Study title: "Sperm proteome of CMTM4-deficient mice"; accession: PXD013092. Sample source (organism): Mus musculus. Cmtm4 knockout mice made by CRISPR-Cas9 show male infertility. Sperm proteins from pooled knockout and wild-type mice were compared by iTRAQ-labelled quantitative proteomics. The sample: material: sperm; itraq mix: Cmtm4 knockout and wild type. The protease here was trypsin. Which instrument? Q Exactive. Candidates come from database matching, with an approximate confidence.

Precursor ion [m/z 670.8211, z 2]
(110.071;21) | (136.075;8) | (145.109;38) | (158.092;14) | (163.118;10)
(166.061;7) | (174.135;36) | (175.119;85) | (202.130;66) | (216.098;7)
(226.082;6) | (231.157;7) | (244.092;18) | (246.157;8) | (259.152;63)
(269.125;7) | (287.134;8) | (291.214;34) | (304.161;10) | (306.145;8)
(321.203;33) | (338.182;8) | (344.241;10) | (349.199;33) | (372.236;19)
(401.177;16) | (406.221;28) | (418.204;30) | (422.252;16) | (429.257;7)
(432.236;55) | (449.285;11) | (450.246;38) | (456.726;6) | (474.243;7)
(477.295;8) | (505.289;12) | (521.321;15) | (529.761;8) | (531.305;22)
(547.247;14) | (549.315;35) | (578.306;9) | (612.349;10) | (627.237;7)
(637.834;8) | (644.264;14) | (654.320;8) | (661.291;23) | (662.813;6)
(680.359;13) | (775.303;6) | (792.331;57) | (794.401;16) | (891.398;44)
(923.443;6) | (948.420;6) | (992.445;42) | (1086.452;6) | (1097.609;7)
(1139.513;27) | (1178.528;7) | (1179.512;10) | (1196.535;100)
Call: (+144.10)-GFTVMNENER
Confidence: firm, 99%
Modified residues: an iTRAQ 4-plex tag on the N-terminus; Formula: C53[13C]3H89N16[15N]O19S; Theoretical neutral mass: 1339.6312 Da; Mass error: -2.7 ppm; Bond coverage: 9 of 9; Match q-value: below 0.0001; Source protein: Choline-phosphate cytidylyltransferase A (Pcyt1a, P49586); Observed mass: 1339.628 Da; Order not shown by the fragments: none
Peak assignments: tag ion = 145.109; y1-17 = 158.092; a1 = 174.135; y1 = 175.119; b1 = 202.130; NE-28 internal = 216.098; NE-18 internal = 226.082; NE internal = 244.092; y2-17 = 287.134; y2 = 304.161; a2 = 321.203; b2 = 349.199; y3-17 = 401.177; y3 = 418.204; a3 = 422.252; b3-18 = 432.236; b3 = 450.246; a4 = 521.321; b4-18 = 531.305; y4 = 547.247; b4 = 549.315; y5-17 = 644.264; y5 = 661.291; b5 = 680.359; y6-17 = 775.303; y6 = 792.331; b6 = 794.401; y7 = 891.398; b7 = 923.443; y8 = 992.445; y9 = 1139.513